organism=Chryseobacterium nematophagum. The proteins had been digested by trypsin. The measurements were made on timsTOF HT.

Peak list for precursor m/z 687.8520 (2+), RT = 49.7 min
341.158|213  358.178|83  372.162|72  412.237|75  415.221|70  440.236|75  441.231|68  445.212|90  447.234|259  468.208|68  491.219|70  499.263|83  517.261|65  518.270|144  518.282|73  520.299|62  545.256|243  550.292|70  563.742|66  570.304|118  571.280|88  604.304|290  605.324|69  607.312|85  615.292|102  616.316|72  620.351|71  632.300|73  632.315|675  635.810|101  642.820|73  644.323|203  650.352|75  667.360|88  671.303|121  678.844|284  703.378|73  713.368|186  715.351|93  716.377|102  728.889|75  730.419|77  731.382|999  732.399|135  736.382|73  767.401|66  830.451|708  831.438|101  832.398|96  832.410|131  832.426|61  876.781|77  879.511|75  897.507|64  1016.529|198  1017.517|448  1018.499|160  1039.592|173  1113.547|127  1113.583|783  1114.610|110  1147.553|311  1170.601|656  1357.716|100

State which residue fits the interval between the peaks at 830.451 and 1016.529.
For a gap of 186.078, the match is tryptophan (W), with residue mass 186.079.

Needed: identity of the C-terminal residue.
Residue: lysine (K).

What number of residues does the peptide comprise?
12 residues.

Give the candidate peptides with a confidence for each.
GFGPWVVNAWNK
P(correct): 0.99

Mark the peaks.
* 341.158 = b4-H2O+
* 447.234 = y3+
* 499.263 = int. WVVN
* 518.270 = y4+
* 615.292 = y5-NH3+
* 632.315 = y5+
* 644.323 = b6+
* 667.360 = int. PWVVNA
* 678.844 = parent-H2O++
* 731.382 = y6+
* 830.451 = y7+
* 1016.529 = y8+
* 1113.583 = y9+
* 1170.601 = y10+
Probable second peptide in the scan: NIESVEVIDGSGR, charge 2, m/z 687.85; its peaks: y5+ 491.219, y6+ 604.304, y8+ 832.410, y11+ 1147.553